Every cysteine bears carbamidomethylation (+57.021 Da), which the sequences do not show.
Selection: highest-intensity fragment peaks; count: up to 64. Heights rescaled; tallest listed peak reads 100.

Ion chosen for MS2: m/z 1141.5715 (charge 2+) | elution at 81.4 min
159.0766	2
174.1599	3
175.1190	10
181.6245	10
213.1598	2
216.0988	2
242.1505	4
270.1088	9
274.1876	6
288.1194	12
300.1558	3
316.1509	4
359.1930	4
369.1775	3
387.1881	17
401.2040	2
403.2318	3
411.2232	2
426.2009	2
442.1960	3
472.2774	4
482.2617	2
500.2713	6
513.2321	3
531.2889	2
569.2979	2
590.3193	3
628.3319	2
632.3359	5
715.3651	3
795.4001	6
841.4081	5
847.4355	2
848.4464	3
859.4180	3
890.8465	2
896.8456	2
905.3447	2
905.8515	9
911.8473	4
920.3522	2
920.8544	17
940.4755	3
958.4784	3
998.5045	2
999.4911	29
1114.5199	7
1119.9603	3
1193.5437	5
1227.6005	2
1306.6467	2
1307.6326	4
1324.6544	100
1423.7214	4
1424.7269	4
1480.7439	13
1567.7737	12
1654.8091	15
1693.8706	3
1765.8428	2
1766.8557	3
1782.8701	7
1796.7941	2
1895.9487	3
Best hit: ASEVLQSSGVPIDGFYTQEVR (prob. 99%)
Modifications: none
Calculated monoisotopic mass: 2281.1226 Da
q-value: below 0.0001
Source protein: Nucleoside-triphosphatase C1orf57 (Ntpcr, G3GWZ6)
Residues: 22-42
Order not shown by the fragments: A1-S2, G14-F15
Fragment ions: b2 (159.0766), y1 (175.1190), internal VL (213.1598), internal QS (216.0988), internal LQ (242.1505), b3-H2O (270.1088), y2 (274.1876), b3 (288.1194), internal SEV (316.1509), a4 (359.1930), b4-H2O (369.1775), b4 (387.1881), y3 (403.2318), a5 (472.2774), b5-H2O (482.2617), b5 (500.2713), y4 (531.2889), b6 (628.3319), y5 (632.3359), b7 (715.3651), y6 (795.4001), b9-H2O (841.4081), b9 (859.4180), b10-H2O (940.4755), b10 (958.4784), y8 (999.4911), y9 (1114.5199), y10 (1227.6005), y11-H2O (1306.6467), y11-NH3 (1307.6326), y11 (1324.6544), y12 (1423.7214), y12 M+1 (1424.7269), y13 (1480.7439), y14 (1567.7737), y15 (1654.8091), y16-NH3 (1765.8428), y16-NH3 M+1 (1766.8557), y16 (1782.8701), y17 (1895.9487)

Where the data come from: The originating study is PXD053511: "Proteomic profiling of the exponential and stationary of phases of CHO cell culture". Taxonomy: Cricetulus griseus. Cells treated briefly with cycloheximide, pelleted, RIPA lysis with sonication, semi-automated SP3 tryptic digestion; nano-LC C18 (50 cm PepMap) 140 min gradient, Orbitrap Eclipse positive-mode DDA with HCD, Orbitrap MS2. Sample conditions: strain: CHO-K1GS (non-antibody producing); material: cell pellet; medium: CD FortiCHO with 4 mM L-glutamine; treatment: cycloheximide before harvest; dose: 100 µg/ml for 5 min; time: 96 h (exponential phase). Protein digestion was performed with trypsin. The spectra come from Orbitrap Eclipse, and fragmentation was by HCD.